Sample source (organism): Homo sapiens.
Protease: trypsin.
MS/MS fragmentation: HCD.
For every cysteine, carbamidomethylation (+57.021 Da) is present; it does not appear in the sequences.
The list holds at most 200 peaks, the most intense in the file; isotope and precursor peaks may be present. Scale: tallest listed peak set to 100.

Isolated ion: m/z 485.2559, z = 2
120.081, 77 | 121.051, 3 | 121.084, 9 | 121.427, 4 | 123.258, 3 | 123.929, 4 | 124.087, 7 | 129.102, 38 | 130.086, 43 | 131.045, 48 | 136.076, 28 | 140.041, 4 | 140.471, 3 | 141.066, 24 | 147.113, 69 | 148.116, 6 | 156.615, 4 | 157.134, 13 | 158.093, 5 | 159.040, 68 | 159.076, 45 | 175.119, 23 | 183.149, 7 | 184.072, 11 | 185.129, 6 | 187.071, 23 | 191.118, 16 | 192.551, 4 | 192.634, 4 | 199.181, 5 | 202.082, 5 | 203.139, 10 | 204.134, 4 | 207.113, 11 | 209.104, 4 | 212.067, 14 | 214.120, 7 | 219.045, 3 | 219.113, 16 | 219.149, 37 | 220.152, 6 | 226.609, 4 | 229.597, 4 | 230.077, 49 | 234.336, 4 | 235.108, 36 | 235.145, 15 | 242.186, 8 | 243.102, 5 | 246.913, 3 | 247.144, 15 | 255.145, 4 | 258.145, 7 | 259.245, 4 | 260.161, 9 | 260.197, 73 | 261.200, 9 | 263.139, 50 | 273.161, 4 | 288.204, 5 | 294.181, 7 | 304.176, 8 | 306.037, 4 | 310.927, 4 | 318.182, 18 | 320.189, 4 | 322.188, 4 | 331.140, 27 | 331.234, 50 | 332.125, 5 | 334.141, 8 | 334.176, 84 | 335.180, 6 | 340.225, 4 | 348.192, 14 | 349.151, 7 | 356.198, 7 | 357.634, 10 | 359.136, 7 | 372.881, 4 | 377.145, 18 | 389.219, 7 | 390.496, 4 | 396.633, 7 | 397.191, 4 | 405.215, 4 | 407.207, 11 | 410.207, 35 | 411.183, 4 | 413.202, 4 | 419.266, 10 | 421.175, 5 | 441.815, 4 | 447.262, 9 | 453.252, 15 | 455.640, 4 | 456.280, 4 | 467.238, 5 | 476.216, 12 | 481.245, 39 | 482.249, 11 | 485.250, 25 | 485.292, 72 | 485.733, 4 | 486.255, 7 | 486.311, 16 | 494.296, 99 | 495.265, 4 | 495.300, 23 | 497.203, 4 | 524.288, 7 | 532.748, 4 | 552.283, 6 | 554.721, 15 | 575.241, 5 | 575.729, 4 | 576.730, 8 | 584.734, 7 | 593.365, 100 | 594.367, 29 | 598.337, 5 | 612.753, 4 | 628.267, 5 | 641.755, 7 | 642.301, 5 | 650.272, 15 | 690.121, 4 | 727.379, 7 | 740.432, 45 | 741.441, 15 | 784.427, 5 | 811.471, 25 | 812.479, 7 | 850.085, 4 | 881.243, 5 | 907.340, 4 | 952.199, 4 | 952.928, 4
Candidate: (carb)-DAFVYAIK
Confidence in the match: near certain
Close rivals: nothing close
PTMs: carbamylation on the N-terminus
Matched intensity: 66%
Species: Homo sapiens
Observed mass: 968.497 Da
Labelled peaks: imm(F) = 120.081 | imm(F) iso1 = 121.084 | y(1)-H2O+ = 129.102 | y(1)-NH3+ = 130.086 | a(1)+ = 131.045 | imm(Y) = 136.076 | y(1)+ = 147.113 | y(1)+ iso1 = 148.116 | int. AI-CO = 157.134 | b(1)+ = 159.040 | int. AI = 185.129 | int. AF-CO = 191.118 | a(2)+ = 202.082 | int. YA-CO = 207.113 | b(2)-H2O+ = 212.067 | int. AF = 219.113 | int. FV-CO = 219.149 | int. FV-CO iso1 = 220.152 | b(2)+ = 230.077 | int. YA = 235.108 | int. VY-CO = 235.145 | y(2)-H2O+ = 242.186 | int. FV = 247.144 | y(2)+ = 260.197 | y(2)+ iso1 = 261.200 | int. VY = 263.139 | int. AFV = 318.182 | y(3)+ = 331.234 | int. VYA = 334.176 | int. VYA iso1 = 335.180 | int. YAI = 348.192 | a(3)+ = 349.151 | b(3)-H2O+ = 359.136 | b(3)+ = 377.145 | int. FVY = 410.207 | int. VYAI = 447.262 | b(4)+ = 476.216 | int. AFVY = 481.245 | int. AFVY iso1 = 482.249 | y(4)+ = 494.296 | y(4)+ iso1 = 495.300 | y(5)+ = 593.365 | y(5)+ iso1 = 594.367 | y(6)+ = 740.432 | y(6)+ iso1 = 741.441 | y(7)+ = 811.471 | y(7)+ iso1 = 812.479